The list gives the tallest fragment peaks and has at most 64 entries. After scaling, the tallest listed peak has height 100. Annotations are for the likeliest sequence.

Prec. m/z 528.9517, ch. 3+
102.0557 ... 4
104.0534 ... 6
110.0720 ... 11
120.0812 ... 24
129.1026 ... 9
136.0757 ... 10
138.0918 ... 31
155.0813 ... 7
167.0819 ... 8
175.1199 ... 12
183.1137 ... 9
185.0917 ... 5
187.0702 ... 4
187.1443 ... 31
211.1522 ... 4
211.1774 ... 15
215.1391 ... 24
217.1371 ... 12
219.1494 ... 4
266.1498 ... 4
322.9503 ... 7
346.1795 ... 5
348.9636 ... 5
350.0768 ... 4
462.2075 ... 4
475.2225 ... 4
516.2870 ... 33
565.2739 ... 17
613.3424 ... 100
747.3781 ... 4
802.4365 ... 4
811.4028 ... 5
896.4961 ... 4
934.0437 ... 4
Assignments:
  175.1199 y1
  516.2870 y5
  613.3424 y6
  896.4961 y9
  215.1391 b2
  346.1795 b3
  187.1443 a2
  155.0813 internal-PG
  167.0819 internal-PS-H2O
  185.0917 internal-PS
  475.2225 internal-MIET
  102.0557 E immonium
  104.0534 M immonium
Hits:
1. TLMIETPSVPGNLGR: highly likely
Chemical formula: C68H117N19O22S; Error: -0.5 ppm; Matched intensity: 56%; Protein: NAD-dependent malic enzyme 1 (mleA, P54572); Location: 9-23; Organism: Bacillus subtilis; Neutral mass: 1583.833 Da

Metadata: The sample was taken from Bacillus subtilis subsp. subtilis str. 168. Recorded for this sample: strain: 168. Enzyme: trypsin. Acquired on Q Exactive.